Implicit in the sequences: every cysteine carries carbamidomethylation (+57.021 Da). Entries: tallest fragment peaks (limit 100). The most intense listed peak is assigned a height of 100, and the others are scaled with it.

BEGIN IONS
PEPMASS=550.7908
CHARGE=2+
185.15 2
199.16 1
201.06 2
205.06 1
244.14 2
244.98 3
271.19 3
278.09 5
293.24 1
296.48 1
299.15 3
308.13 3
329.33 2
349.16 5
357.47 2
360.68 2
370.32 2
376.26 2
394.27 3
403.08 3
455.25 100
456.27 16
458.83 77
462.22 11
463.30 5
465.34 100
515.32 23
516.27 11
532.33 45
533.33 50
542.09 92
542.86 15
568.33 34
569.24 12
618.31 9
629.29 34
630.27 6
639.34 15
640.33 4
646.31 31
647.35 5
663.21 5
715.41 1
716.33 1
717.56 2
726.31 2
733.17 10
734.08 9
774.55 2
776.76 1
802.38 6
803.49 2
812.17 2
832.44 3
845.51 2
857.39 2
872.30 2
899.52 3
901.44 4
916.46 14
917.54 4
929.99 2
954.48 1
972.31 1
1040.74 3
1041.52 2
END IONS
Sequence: ALNM(diox)AIPGGPK
Assignment confidence: 0.90
Elemental formula: C47H81N13O15S; Calculated monoisotopic mass: 1099.5696 Da; Precursor mass error: -2.3 ppm; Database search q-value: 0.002; From protein: Pre-mRNA-processing-splicing factor 8 (PRPF8, Q6P2Q9); Location: 268-278; Organism: Homo sapiens; Neutral mass: 1099.567 Da; Order taken from the database: A1-L2, P7-G9
Fragment ions: 244.14 is y2; 271.19 is a3; 299.15 is b3; 455.25 is y5; 456.27 is y5 13C; 458.83 is y9²⁺; 462.22 is b4; 515.32 is y10²⁺ or b5-H2O; 533.33 is b5; 542.09 is prec-H2O²⁺; 568.33 is y6; 569.24 is y6 13C; 618.31 is a6; 629.29 is b6-NH3; 630.27 is b6-NH3 13C; 639.34 is y7; 640.33 is y7 13C; 646.31 is b6; 647.35 is b6 13C; 802.38 is y8; 803.49 is y8 13C; 857.39 is b9; 916.46 is y9; 917.54 is y9 13C; 954.48 is b10

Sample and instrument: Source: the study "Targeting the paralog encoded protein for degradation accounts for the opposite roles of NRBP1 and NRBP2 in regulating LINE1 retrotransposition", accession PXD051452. organism=Homo sapiens. Recorded for this sample: strain: MCF-7; material: cells; extract: immunoprecipitate, in-gel trypsin digest. Digestion: trypsin. Fragment m/z values are accurate only to about 0.5.